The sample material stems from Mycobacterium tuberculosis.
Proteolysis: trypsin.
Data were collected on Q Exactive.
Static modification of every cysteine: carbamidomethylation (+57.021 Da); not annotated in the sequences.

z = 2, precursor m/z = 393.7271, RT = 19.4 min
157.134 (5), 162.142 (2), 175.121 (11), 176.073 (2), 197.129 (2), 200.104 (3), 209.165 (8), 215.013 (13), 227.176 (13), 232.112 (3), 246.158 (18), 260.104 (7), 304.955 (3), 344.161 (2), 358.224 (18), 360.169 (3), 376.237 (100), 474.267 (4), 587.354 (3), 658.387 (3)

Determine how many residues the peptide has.
Number of residues: 8.

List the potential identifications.
1. GAAIIDAR [0.99]

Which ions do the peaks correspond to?
175.121: y1+ | 246.158: y2+ | 474.267: y4+ | 587.354: y5+ | 658.387: y6+ | 200.104: b3+ | 344.161: y3-NH3+

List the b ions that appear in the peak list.
b3.

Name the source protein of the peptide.
Malate dehydrogenase (mdh, P9WK13), residues 228 to 235.

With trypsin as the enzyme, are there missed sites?
Missed sites: 0.

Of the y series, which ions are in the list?
y1, y2, y4, y5 and y6.